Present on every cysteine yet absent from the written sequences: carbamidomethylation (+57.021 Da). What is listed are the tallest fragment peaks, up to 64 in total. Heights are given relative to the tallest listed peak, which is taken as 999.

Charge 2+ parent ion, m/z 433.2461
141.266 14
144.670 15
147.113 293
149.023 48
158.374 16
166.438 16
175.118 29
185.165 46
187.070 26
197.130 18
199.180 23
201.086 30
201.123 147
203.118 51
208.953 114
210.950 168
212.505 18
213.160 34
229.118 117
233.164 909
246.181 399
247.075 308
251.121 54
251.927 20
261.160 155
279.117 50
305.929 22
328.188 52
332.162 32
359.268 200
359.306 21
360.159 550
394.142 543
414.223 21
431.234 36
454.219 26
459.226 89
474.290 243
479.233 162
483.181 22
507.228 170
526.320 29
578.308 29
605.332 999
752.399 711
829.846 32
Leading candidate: LFMDIVK
Posterior probability: 0.99
Alternative assignments: none found
Calculated monoisotopic mass: 864.4779 Da | Explained intensity: 88% | Bonds covered: 6 of 6 | Organism: Bdellovibrio bacteriovorus
Marked peaks: y1 = 147.113, internal-IV-CO = 185.165, internal-DI-CO = 201.123, internal-IV = 213.160, internal-DI = 229.118, a2 = 233.164, y2 = 246.181, internal-MD = 247.075, internal-FM-CO = 251.121, b2 = 261.160, internal-FM = 279.117, internal-DIV = 328.188, y3 = 359.268, internal-MDI = 360.159, internal-FMD = 394.142, internal-MDIV = 459.226, y4 = 474.290, a4 = 479.233, b4 = 507.228, y5 = 605.332, y6 = 752.399

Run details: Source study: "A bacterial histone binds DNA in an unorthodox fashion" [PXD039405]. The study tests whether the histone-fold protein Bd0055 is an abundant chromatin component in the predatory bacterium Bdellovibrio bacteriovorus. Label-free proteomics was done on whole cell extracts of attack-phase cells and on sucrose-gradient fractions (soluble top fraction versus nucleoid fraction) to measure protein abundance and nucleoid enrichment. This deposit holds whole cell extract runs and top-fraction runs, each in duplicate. Recorded for this sample: organism: Bdellovibrio bacteriovorus; material: cells; extract: whole cell extract; method: Q Exactive, HCD, 120 min gradient. Proteolysis: trypsin. Fragmentation mode: HCD.